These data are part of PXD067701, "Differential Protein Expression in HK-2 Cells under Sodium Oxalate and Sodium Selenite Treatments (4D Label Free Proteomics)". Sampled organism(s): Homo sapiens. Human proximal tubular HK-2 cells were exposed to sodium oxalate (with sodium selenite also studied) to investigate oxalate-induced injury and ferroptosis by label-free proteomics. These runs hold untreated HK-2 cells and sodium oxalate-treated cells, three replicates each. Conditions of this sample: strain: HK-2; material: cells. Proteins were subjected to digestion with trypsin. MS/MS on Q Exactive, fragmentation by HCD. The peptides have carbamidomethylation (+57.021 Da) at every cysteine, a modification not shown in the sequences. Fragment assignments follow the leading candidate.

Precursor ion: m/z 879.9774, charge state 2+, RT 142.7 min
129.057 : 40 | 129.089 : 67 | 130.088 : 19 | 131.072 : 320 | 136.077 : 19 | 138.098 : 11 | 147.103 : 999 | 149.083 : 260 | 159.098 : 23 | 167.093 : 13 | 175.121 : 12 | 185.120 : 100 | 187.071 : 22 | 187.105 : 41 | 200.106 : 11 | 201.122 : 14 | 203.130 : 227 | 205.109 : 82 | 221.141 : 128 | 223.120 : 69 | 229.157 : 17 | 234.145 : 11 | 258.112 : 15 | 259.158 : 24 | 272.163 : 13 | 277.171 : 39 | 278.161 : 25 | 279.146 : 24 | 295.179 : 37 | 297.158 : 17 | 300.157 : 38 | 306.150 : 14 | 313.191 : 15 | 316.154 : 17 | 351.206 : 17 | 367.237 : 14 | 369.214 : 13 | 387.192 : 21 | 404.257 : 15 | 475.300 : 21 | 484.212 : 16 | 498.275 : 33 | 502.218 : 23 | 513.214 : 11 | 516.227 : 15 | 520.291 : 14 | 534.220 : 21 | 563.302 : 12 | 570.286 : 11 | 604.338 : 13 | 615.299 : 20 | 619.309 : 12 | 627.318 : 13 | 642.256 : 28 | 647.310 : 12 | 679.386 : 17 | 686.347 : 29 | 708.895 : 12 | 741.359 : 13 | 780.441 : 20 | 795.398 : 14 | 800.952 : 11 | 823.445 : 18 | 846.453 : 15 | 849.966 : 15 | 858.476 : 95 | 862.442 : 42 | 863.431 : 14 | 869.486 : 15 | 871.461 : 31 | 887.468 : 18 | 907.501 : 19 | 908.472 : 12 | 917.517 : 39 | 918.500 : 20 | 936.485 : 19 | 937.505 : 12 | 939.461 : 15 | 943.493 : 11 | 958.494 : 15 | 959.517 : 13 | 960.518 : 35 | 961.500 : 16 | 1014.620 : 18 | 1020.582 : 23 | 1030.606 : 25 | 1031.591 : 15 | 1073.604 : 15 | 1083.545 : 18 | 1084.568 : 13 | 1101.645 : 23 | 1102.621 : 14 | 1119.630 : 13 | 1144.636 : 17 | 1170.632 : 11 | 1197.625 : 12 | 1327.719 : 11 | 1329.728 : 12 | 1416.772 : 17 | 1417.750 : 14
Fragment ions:
y2 +MK	278.161
y4 +NK[Carbamyl]	563.302
y6 +FL	823.445
y7 +H	960.518
y8 +L	1073.604
y9 +A	1144.636
b2 +DA	187.071
b3 +L	300.157
b4 +S	387.192
b5 +D	502.218
b6 +L	615.299
b7 +A	686.347
b9 +LH	936.485
b10 +F	1083.545
y1-NH3	130.088
y7-NH3	943.493
b5-H2O	484.212
a3	272.163
prec-NH3++	871.461
Sequence: DALSDLALHFLNK[Carbamyl]MK
Probability: 35%
Observed mass: 1757.940 Da